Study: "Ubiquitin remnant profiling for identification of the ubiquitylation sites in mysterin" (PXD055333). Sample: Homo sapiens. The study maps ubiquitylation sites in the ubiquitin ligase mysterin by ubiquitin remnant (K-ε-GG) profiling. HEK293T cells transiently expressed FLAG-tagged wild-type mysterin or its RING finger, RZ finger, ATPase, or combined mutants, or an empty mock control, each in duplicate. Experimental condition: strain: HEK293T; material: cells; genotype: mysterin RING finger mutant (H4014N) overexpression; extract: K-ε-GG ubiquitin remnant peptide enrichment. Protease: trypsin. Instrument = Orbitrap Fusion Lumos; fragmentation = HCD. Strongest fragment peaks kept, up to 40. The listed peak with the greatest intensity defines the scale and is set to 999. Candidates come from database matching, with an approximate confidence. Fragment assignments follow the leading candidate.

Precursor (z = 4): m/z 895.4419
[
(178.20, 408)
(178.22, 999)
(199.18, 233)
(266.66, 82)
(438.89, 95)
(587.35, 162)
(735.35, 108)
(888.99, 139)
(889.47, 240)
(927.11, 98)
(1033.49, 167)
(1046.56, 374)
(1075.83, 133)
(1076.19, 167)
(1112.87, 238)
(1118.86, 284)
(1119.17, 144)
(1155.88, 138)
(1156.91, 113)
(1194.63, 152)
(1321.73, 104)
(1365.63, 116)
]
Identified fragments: 587.35 = y4 | 1046.56 = y8 | 1321.73 = y10 +KF | 888.99 = y15++ | 1155.88 = y29+++ | 735.35 = b12++ | 199.18 = a2
Peptide matches:
1) ILQEYVEHQVDDAMMANAAQKFPFNTPK[GG]TK (55%)
2) another sequence or form (45%)